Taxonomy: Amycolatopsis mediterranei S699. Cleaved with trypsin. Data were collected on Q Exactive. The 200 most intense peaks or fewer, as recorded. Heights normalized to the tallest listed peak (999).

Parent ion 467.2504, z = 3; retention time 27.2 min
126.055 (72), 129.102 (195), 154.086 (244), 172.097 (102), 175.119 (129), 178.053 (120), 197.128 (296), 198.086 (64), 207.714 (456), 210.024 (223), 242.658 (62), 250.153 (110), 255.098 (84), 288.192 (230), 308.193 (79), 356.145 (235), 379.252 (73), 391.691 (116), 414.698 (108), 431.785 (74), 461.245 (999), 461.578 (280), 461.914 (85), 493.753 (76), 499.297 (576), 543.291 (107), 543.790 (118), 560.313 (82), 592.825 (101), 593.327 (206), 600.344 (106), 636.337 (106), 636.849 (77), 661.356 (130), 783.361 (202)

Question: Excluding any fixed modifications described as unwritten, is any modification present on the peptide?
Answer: No modification to report.

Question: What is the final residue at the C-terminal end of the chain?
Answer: R, arginine.

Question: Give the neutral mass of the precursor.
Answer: Result 1398.729 Da; calc: (m/z − 1.00728) × 3.

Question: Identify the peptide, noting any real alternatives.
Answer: QSVVRDDTPQVR
Probability correct: 0.99

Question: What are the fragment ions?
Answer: 461.245: precursor-H2O(3+), 499.297: y4, 461.578: precursor-H2O(3+)+i, 783.361: b7-NH3, 175.119: y1, 543.790: y9(2+)+i, 391.691: b7-H2O(2+), 250.153: y4(2+), 543.291: y9(2+), 600.344: y5, 636.337: y11(2+), 592.825: y10(2+), 461.914: precursor-H2O(3+)+2i, 493.753: y8(2+), 198.086: b2-H2O